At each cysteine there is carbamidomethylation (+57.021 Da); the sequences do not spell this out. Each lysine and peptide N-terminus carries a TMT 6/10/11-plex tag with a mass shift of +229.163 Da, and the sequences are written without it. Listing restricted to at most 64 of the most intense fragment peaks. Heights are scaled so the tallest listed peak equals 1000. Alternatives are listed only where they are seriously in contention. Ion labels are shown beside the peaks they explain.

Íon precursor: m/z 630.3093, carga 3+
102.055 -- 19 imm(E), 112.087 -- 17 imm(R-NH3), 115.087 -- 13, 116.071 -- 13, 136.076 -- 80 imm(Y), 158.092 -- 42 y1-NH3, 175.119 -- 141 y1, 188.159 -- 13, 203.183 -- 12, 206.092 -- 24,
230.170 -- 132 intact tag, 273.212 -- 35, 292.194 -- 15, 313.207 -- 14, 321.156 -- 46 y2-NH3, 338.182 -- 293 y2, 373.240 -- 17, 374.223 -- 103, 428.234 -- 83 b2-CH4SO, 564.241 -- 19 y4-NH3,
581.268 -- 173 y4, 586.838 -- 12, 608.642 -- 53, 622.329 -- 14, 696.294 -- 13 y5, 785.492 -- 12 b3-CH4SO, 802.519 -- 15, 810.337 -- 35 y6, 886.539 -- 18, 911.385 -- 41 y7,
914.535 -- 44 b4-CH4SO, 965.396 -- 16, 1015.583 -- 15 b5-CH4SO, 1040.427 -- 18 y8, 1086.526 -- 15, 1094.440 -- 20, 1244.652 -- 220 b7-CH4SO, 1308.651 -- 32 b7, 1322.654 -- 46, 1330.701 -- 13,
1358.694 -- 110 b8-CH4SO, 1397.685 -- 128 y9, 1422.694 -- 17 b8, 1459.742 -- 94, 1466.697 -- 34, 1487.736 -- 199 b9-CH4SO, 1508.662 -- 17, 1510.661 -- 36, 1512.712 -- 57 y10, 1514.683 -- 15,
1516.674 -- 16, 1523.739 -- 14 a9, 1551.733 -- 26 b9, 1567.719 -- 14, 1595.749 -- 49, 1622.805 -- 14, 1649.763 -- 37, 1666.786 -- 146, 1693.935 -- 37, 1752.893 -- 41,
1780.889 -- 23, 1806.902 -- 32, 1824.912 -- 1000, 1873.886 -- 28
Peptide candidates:
- M[Oxidation]DKETNDNEYR (almost certain)
Mods: oxidation on M1 | Molecular formula: C72[13C]8H127N19[15N]2O29S | Calculated monoisotopic mass: 1887.9038 Da | Species: Staphylococcus aureus | Precursor neutral mass: 1887.906 Da | Order not fixed by the main ion series: none

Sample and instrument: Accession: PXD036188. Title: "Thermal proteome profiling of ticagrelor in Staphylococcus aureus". The sample originates from Staphylococcus aureus. Sample details: tmt mix: ticagrelor doses and temperatures (2D thermal proteome profiling). Protease for the digest: trypsin. Instrument for these spectra: Q Exactive.